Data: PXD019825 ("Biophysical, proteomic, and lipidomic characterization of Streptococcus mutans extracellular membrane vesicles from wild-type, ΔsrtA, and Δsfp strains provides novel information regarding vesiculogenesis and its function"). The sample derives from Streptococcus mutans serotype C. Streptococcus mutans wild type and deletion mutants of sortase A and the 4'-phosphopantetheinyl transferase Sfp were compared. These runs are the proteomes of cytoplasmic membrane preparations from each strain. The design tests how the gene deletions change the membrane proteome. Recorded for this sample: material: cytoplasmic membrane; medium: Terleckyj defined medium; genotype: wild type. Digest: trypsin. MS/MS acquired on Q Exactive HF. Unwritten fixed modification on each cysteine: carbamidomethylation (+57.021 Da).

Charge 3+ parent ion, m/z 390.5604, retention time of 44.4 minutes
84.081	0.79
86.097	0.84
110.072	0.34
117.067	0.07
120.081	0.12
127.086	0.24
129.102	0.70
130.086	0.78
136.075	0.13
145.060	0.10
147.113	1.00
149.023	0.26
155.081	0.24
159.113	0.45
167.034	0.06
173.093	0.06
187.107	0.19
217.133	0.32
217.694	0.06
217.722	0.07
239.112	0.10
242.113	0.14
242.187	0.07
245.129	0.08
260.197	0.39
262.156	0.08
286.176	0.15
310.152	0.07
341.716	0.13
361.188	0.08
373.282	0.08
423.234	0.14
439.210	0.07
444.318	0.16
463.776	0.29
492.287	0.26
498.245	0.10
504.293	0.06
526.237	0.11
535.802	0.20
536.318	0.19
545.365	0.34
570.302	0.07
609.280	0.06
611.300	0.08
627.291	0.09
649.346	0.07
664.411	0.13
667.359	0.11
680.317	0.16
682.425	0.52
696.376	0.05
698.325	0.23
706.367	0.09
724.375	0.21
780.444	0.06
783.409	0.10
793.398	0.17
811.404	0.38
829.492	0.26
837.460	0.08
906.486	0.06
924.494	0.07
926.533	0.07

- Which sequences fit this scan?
  VSGPFHTALLK (confident)

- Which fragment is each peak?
  147.113 y(1), 86.097 imm. L/I, 84.081 imm. K-17, 130.086 y(1)-17, 129.102 y(1)-18, 682.425 y(6), 159.113 a(2), 260.197 y(2), 110.072 imm. H, 545.365 y(5), 217.133 internal PF-28, 463.776 y(8)^2, 829.492 y(7), 492.287 y(9)^2, 127.086 internal GP-28, 155.081 internal GP, 535.802 y(10)^2, 187.107 b(2), 444.318 y(4), 286.176 internal TAL, 242.113 internal SGP, 423.234 internal HTAL, 664.411 y(6)-18, 341.716 y(6)^2, 120.081 imm. F, 667.359 internal PFHTAL, 145.060 internal SG, 239.112 internal HT, 373.282 y(3), 245.129 internal PF, 310.152 internal HTA, 242.187 y(2)-18, 117.067 internal SG-28, 439.210 internal GPFH, 173.093 internal TA

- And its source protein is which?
  Malonyl CoA-acyl carrier protein transacylase (fabD, Q8CWW8), residues 194 to 204.

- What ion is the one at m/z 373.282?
  The ion y(3) accounts for m/z 373.282: the last 3 residues (LLK), charge 1+.